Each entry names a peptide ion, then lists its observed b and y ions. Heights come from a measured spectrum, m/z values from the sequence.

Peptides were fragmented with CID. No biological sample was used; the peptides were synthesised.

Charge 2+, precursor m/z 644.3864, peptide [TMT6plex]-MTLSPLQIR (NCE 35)
288.203:714 (y2)
313.703:102 (y5 2+)
357.219:408 (y6 2+)
361.211:4592 (b1)
416.262:816 (y3)
462.258:3674 (b2)
464.285:204 (y8 2+)
529.346:1837 (y4)
575.342:3469 (b3)
626.398:8876 (y5)
662.374:9999 (b4)
713.430:5712 (y6)
759.427:204 (b5)
826.515:3877 (y7)
872.511:4592 (b6)
927.562:9999 (y8)
1000.570:6020 (b7)
1113.654:3774 (b8)

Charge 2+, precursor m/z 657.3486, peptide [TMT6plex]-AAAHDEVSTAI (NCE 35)
301.207:606 (b1)
348.187:757 (b5 2+)
372.244:606 (b2)
391.219:152 (y4)
412.709:3635 (b6 2+)
443.282:1061 (b3)
462.243:9999 (b7 2+)
490.287:152 (y5)
505.759:3484 (b8 2+)
507.249:152 (y10 2+)
556.283:2727 (b9 2+)
580.340:1212 (b4)
591.801:6210 (b10 2+)
619.330:606 (y6)
695.367:757 (b5)
824.410:909 (b6)
871.416:303 (y8)
923.478:2121 (b7)
942.453:303 (y9)
1010.510:303 (b8)
1013.490:303 (y10)

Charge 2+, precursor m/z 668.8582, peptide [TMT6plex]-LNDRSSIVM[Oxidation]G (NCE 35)
223.075:600 (y2)
322.143:600 (y3)
343.254:900 (b1)
408.232:400 (b5 2+)
435.227:100 (y4)
451.748:1000 (b6 2+)
457.297:500 (b2)
508.290:1600 (b7 2+)
522.259:300 (y5)
557.825:8798 (b8 2+)
572.324:9999 (b3)
609.291:800 (y6)
631.342:5400 (b9 2+)
728.425:400 (b4)
765.392:5497 (y7)
815.457:200 (b5)
880.419:300 (y8)
902.489:200 (b6)
994.462:900 (y9)
1015.573:1000 (b7)
1114.642:1800 (b8)

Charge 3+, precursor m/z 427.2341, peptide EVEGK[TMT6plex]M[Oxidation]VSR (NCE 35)
175.119:1612 (y1)
229.118:645 (b2)
254.631:1934 (y4 2+)
262.151:9351 (y2)
361.219:6127 (y3)
386.724:1290 (b5 2+)
415.182:8709 (b4)
433.260:645 (y5 2+)
460.241:645 (b6 2+)
461.771:9999 (y6 2+)
508.255:7737 (y4)
509.776:2579 (b7 2+)
526.292:5803 (y7 2+)
553.292:3224 (b8 2+)
575.826:322 (y8 2+)
772.440:967 (b5)

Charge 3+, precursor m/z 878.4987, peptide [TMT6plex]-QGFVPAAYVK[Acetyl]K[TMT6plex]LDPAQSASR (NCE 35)
358.229:200 (b1)
415.250:100 (b2)
562.319:700 (b3)
661.387:1000 (b4)
716.369:5898 (y7)
736.425:200 (y11 2+)
785.959:200 (y12 2+)
829.477:200 (b6)
831.396:300 (y8)
845.508:900 (b11 2+)
900.514:200 (b7)
902.050:300 (b12 2+)
903.010:200 (y14 2+)
944.480:200 (y9)
959.564:9999 (b13 2+)
987.055:1000 (y16 2+)
1036.589:300 (y17 2+)
1043.609:100 (b15 2+)
1063.577:200 (b8)
1107.638:200 (b16 2+)
1138.634:300 (y19 2+)
1162.646:100 (b9)
1230.189:200 (b19 2+)

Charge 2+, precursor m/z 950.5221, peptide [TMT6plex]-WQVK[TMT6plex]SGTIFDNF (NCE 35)
416.250:300 (b1)
544.308:800 (b2)
572.848:400 (b6 2+)
623.371:1100 (b7 2+)
643.377:400 (b3)
679.913:1700 (b8 2+)
753.448:1000 (b9 2+)
810.961:9999 (b10 2+)
867.983:5200 (b11 2+)
900.410:100 (y8)
1000.634:500 (b4)
1087.666:200 (b5)
1144.688:100 (b6)
1245.736:200 (b7)
1257.668:400 (y9)
1356.736:200 (y10)
1358.820:200 (b8)
1484.795:200 (y11)

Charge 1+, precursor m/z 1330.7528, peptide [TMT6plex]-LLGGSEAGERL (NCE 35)
456.338:1300 (b2)
474.267:300 (y4)
513.360:1100 (b3)
545.304:4299 (y5)
570.381:1400 (b4)
657.413:1800 (b5)
674.347:500 (y6)
761.379:500 (y7)
786.456:5000 (b6)
818.400:800 (y8)
857.493:3999 (b7)
875.422:1600 (y9)
914.514:2700 (b8)
988.506:1200 (y10)
1043.557:9999 (b9)
1199.658:9901 (b10)

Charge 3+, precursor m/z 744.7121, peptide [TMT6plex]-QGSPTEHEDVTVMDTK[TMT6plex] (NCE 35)
358.229:100 (b1)
376.276:1100 (y1)
415.250:200 (b2)
477.323:2400 (y2)
483.746:1100 (b7 2+)
502.282:500 (b3)
548.267:1999 (b8 2+)
569.305:200 (y8 2+)
592.350:2400 (y3)
599.335:200 (b4)
605.781:6298 (b9 2+)
655.315:6201 (b10 2+)
700.383:600 (b5)
702.356:1400 (y10 2+)
705.839:1999 (b11 2+)
723.391:9999 (y4)
755.373:1100 (b12 2+)
766.877:200 (y11 2+)
817.401:200 (y12 2+)
820.893:1600 (b13 2+)
822.459:2600 (y5)
829.425:1500 (b6)
865.927:200 (y13 2+)
878.406:2300 (b14 2+)
923.507:2700 (y6)
928.930:800 (b15 2+)
937.954:300 (y15 2+)
966.484:400 (b7)
1022.575:700 (y7)
1095.527:100 (b8)
1137.602:600 (y8)
1266.645:200 (y9)

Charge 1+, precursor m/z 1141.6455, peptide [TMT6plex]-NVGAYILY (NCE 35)
344.213:400 (b1)
443.282:800 (b2)
500.303:1000 (b3)
571.340:2400 (b4)
734.403:6899 (b5)
847.488:9999 (b6)
960.572:9799 (b7)